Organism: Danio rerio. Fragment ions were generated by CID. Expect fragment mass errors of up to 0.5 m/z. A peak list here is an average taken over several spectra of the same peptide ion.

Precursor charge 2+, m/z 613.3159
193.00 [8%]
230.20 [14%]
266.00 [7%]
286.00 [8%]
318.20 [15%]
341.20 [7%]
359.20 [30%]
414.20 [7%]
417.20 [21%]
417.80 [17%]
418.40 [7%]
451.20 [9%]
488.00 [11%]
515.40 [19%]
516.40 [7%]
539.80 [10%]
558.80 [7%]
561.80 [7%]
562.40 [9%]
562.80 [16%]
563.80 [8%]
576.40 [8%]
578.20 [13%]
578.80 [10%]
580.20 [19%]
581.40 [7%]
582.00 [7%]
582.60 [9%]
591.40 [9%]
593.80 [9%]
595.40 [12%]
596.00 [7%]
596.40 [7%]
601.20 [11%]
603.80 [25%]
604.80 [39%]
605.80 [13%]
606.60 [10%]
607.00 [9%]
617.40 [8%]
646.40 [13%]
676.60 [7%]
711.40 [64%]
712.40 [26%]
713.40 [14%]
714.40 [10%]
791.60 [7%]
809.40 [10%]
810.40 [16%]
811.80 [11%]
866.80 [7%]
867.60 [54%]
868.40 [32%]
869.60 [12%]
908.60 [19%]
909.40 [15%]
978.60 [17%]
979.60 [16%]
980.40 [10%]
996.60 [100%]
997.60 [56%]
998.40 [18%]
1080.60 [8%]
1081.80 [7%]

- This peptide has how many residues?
  The peptide is 11 residues long.

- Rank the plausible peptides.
  TKEGVMYVGNK
Probability: 0.99
Alternative assignments: none in contention

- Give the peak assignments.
  b2 (230.20), y3 (318.20), b3-H2O (341.20), b3 (359.20), y4 (417.20), b5 (515.40), b5 M+1 (516.40), y10(2+) (562.80), y5 (580.20), b6 (646.40), y6 (711.40), y6 M+1 (712.40), b7-H2O (791.60), b7 (809.40), y7 (810.40), y8 (867.60), y8 M+1 (868.40), b8 (908.60), y9-H2O (978.60), y9 (996.60), y9 M+1 (997.60)

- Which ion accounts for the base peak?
  m/z 996.60 is y9: the last 9 residues (EGVMYVGNK), charge 1+.